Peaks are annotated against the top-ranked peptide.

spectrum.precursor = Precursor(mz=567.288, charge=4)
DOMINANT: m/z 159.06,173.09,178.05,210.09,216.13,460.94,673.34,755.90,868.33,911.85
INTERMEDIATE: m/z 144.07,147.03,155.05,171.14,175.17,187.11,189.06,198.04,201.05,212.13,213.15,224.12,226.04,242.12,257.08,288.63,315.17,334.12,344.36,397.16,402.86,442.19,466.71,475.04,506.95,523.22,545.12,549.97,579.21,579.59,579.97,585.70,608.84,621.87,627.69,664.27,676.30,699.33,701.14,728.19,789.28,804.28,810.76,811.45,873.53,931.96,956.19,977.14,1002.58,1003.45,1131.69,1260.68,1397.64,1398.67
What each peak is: y1 175.17; y4 545.12; y5 673.34; y7 873.53; y8 1002.58; y9 1131.69; y10 1260.68; y11 1397.64; y11++ 699.33; y11+++ 466.71; y12++ 755.90; y14++ 868.33; y14+++ 579.59; y15++ 911.85; b3 315.17; y10-H2O++ 621.87; b2-H2O 226.04; a2 216.13; y11 isotope 1398.67
Proposed peptide: [+57.0215]-SVAESPQLHEEESLKEQLR [leaning]; SVAE[+57.0215]SPQLHEEESLKEQLR [doubtful]
Too few site-determining ions to place the modification firmly.
Precursor neutral mass: 2265.123 Da

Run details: The digest was prepared with trypsin. MS/MS fragmentation: HCD. Fragment m/z values are accurate only to about 0.5.